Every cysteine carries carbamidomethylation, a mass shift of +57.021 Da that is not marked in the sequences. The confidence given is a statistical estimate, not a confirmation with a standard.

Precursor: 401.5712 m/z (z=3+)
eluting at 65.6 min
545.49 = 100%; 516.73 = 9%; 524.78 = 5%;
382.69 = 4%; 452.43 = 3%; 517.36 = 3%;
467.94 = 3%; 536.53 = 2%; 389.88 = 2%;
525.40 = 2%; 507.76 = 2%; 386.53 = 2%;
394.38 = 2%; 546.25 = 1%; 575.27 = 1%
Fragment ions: y_8++ (452.43) | y_9++ +E (516.73) | y_10++ +G (545.49)
Interpretation: IGESIKDVLTK [very likely, 90%]
PTMs: none
Calculated monoisotopic mass: 1201.6918 Da
Precursor error: -0.0 ppm
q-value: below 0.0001
Taxon: Staphylococcus aureus

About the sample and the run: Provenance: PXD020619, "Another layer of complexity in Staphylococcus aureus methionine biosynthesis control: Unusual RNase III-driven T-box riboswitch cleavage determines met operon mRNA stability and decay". The sample analysed here came from Staphylococcus aureus subsp. aureus str. Newman. Sample details: strain: Newman; material: cells; medium: chemically defined medium without methionine; treatment: methionine addition after methionine deprivation; dose: 10 mM methionine; time: 60 min after methionine addition; method: Orbitrap Elite, label-free. Digestion protease: trypsin. How were the ions fragmented? By CID. Fragment tolerance: 0.5 m/z.